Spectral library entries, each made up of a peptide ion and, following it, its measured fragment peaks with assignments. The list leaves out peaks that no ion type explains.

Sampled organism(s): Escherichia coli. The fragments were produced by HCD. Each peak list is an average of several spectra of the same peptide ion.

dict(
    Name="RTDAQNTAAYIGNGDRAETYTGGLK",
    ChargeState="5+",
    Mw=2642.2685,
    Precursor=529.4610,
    mz=np.array([226.118, 244.130, 260.197, 317.218, 373.182, 374.240, 385.182, 394.189, 420.701, 444.220, 456.216, 475.287, 572.278, 634.317, 686.321, 711.337, 719.849, 776.389, 911.430, 912.423, 929.443]),
    h=np.array([177, 129, 249, 151, 661, 425, 311, 247, 402, 582, 283, 503, 529, 354, 251, 362, 999, 268, 256, 311, 484]),
    assignment=["int(TAA-H2O)", "int(TAA)", "y2", "y3", "b3", "y4", "b7-H2O^2+", "b7^2+", "b8-H2O^2+", "b4", "b9-H2O^2+", "y5", "b5", "y12^2+", "b6", "y14-NH3^2+", "y14^2+", "y15^2+", "b9-H2O", "b9-NH3", "b9"]
)
ID confidence: firm, 99%